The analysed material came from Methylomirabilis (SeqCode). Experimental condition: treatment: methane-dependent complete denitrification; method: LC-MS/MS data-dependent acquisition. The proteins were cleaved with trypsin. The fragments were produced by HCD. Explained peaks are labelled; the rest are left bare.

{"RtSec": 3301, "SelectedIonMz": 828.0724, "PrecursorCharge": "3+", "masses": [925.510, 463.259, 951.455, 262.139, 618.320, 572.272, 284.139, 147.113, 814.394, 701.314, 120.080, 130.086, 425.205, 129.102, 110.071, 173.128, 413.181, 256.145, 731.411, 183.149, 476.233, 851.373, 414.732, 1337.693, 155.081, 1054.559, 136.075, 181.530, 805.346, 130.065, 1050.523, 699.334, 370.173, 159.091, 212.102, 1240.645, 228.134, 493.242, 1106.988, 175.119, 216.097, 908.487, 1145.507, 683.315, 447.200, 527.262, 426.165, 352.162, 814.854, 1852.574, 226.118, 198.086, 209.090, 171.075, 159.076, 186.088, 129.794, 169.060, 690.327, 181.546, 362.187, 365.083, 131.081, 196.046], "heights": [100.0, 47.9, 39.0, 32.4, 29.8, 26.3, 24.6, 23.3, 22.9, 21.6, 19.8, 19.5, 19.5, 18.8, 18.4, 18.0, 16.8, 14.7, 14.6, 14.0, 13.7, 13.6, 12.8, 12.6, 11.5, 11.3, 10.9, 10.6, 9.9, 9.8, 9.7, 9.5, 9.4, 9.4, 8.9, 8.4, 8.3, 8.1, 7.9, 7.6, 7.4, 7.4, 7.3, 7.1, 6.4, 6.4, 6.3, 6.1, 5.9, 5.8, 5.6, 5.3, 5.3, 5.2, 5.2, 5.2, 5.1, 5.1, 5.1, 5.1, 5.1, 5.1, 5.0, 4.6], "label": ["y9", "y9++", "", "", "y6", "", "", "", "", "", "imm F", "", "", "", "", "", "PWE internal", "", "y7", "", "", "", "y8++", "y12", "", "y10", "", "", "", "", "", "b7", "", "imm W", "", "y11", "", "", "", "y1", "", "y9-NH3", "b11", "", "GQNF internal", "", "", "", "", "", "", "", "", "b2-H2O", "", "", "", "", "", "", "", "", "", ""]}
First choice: STEGPNIGQNFPWEPPIGSVAER
Confidence in the match: fairly high, 90%
Modifications: none | Calculated mass: 2481.1925 Da | Bonds covered: 9 of 22 | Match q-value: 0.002 | Observed mass: 2481.195 Da